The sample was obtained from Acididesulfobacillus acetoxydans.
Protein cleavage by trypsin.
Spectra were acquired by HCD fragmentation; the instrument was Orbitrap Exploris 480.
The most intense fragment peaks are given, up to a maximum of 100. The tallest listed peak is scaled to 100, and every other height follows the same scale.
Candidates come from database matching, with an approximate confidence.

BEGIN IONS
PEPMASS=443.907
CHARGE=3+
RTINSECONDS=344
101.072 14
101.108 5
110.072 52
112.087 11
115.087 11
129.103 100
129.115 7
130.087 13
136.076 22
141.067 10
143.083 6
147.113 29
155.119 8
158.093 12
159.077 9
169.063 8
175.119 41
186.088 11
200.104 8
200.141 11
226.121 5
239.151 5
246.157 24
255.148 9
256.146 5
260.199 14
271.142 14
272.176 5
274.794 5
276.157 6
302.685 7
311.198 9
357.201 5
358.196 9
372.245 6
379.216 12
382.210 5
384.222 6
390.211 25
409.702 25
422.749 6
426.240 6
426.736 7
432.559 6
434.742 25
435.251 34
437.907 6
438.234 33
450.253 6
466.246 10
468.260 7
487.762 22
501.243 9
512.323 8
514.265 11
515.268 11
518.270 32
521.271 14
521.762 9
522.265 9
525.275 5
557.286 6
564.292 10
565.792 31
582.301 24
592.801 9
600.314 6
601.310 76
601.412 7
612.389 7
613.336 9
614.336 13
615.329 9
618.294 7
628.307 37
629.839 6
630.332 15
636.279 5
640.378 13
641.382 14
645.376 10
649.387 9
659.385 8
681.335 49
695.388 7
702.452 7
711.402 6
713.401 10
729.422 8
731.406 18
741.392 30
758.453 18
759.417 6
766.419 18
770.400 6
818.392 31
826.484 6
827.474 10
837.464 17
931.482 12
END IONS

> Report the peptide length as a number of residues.
The peptide is 14 residues long.

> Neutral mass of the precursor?
The neutral mass is 1328.699 Da, from (m/z − 1.00728) × 3.

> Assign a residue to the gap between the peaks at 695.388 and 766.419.
Gap 71.031: alanine (A), residue mass 71.037.

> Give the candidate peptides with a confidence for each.
ANAVHAAIGGPHSK
Probability correct: 0.99

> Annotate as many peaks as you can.
129.103 → y1-H2O
110.072 → imm H
438.234 → p-NH3 3+
147.113 → y1
582.301 → y6
487.762 → y10 2+
766.419 → y8
837.464 → y9
130.087 → y1-NH3
158.093 → a2
186.088 → b2
564.292 → b6
169.063 → b2-NH3
618.294 → b7-NH3
468.260 → y4
695.388 → y7
629.839 → y13 2+
450.253 → y4-H2O
437.907 → p-H2O 3+
525.275 → y5
101.108 → imm K
226.121 → y4-NH3 2+

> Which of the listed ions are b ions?
b2 and b6.

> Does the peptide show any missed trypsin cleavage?
No site was missed.

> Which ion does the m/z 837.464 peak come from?
What appears at m/z 837.464 is y9, namely the last 9 residues (AAIGGPHSK), charge 1+.

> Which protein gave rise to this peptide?
4-hydroxythreonine-4-phosphate dehydrogenase (DEACI_3188, A0A8S0Y0D8), residues 112 to 125.